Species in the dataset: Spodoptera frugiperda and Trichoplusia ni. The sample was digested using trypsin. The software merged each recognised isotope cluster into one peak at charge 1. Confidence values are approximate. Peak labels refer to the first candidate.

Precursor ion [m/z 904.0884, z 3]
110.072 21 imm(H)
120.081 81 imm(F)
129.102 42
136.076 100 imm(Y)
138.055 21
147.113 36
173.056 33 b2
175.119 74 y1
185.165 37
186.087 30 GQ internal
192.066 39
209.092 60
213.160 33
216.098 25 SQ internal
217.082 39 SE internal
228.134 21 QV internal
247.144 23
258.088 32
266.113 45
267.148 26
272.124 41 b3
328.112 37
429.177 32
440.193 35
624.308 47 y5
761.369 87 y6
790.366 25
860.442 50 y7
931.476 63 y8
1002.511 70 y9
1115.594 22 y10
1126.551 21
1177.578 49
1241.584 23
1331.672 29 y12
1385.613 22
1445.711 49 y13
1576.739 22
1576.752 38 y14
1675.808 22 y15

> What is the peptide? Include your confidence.
* DGVSEGQFSQVMNSELAAVHSAYQR 99%

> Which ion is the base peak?
Ion: imm(Y). m/z: 136.076. Corresponds to the immonium ion of tyrosine.

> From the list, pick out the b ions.
b2 and b3.